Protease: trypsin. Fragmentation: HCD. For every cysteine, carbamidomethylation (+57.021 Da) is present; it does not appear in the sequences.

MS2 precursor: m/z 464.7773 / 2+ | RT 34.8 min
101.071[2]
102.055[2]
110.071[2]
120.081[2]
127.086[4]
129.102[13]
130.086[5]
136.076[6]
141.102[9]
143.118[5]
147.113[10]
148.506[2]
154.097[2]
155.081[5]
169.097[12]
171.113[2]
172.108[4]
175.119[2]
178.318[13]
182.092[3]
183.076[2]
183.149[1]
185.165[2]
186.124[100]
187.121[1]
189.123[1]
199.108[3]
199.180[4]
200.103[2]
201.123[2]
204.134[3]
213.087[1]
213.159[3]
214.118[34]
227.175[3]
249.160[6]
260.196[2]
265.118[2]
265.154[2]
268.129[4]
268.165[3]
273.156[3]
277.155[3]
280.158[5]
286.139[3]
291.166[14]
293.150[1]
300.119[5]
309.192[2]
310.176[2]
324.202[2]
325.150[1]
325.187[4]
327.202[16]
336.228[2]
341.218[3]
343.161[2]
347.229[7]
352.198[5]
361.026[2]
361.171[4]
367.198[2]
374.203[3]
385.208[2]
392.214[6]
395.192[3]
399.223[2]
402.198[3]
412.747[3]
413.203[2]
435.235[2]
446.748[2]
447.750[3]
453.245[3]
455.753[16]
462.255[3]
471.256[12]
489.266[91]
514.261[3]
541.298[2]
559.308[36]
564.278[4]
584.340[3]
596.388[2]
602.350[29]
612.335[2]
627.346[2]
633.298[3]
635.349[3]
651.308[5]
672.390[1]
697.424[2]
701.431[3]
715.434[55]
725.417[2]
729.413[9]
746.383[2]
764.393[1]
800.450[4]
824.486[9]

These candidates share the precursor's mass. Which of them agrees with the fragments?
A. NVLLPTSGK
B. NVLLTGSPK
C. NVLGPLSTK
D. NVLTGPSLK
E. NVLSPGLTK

It is A, NVLLPTSGK.

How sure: 0.99
Fragment matches: y1+ = 147.11 | y2+ = 204.13 | y3+ = 291.17 | y4+ = 392.21 | y5+ = 489.27 | y6+ = 602.35 | y7+ = 715.43 | b2+ = 214.12 | b3+ = 327.20 | b7+ = 725.42 | y1-H2O+ = 129.10 | y1-NH3+ = 130.09 | y3-H2O+ = 273.16 | y4-H2O+ = 374.20 | y5-H2O+ = 471.26 | y6-H2O+ = 584.34 | y7-H2O+ = 697.42 | b3-H2O+ = 309.19 | b3-NH3+ = 310.18 | a2+ = 186.12 | internal-PT-CO = 171.11 | internal-VL-CO = 185.17 | internal-PT = 199.11 | internal-LL-CO = 199.18 | internal-VL = 213.16 | internal-LL = 227.18 | internal-PTS-H2O = 268.13 | internal-PTS = 286.14 | internal-PTSG = 343.16 | internal-LPTS = 399.22